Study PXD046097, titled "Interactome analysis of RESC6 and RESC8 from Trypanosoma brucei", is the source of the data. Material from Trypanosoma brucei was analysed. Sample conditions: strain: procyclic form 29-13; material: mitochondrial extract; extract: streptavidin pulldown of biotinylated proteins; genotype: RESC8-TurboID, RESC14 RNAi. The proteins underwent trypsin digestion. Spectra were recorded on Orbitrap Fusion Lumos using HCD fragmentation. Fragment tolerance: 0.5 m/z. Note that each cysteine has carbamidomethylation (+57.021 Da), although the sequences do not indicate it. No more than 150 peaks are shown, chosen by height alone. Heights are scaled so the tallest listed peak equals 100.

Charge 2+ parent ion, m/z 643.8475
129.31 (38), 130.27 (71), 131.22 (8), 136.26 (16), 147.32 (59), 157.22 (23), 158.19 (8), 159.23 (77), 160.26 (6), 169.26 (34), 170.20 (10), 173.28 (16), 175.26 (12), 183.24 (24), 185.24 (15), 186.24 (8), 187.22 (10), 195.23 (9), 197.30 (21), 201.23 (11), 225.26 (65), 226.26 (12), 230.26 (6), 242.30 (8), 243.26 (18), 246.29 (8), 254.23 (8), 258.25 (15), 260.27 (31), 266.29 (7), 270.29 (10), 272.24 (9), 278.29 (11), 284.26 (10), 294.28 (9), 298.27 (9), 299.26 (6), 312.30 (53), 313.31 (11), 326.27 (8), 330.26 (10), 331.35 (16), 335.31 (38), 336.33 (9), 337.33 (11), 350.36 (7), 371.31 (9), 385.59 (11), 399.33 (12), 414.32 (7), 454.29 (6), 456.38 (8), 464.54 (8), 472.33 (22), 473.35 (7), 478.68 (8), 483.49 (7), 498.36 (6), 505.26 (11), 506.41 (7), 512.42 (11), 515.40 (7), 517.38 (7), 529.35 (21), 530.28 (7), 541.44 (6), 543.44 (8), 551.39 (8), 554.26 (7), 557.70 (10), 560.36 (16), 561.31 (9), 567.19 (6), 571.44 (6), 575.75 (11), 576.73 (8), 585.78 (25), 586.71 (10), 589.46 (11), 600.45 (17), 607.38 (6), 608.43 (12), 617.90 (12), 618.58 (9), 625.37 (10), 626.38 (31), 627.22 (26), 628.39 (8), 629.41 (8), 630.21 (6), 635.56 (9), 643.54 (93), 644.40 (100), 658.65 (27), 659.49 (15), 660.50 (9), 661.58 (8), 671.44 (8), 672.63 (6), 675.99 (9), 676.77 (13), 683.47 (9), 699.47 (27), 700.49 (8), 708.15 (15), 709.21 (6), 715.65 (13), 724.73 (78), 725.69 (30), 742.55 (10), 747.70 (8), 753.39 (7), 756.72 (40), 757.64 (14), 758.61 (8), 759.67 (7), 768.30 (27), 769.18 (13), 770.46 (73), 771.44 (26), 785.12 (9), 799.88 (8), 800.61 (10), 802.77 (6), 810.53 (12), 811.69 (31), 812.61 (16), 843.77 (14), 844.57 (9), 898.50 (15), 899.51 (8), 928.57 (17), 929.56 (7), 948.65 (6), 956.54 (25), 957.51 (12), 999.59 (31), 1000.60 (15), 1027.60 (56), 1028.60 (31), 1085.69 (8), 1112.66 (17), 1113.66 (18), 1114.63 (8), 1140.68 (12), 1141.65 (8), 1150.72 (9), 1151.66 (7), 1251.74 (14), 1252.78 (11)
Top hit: RQEDAVAWAIK
Confidence: 0.99
Competing matches: none close
Modified residues: none | Chemical formula: C57H91N17O17 | Theoretical neutral mass: 1285.6779 Da | Intensity explained: 25% | Bond coverage: 8 of 10 | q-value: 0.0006 | Measured neutral mass: 1285.680 Da | Stretches of unproven order: R1-E3
Annotation:
- imm. W, 159.23
- b7, 770.46
- y1, 147.32
- b9, 1027.60
- a1 or y1-H2O, 129.31
- b9 isotope, 1028.60
- y2, 260.27
- b6, 699.47
- b7 isotope, 771.44
- b8, 956.54
- b4, 529.35
- y10-NH3, 1113.66
- y2-NH3, 243.26
- b5, 600.45
- y10-H2O or a10, 1112.66
- y3, 331.35
- b8 isotope, 957.51
- b10, 1140.68
- y10-NH3 isotope, 1114.63
- b6 isotope, 700.49
- y2-H2O, 242.30
- b10 isotope, 1141.65
- y4, 517.38
- b3, 414.32
- b4 isotope, 530.28
- y5-NH3, 571.44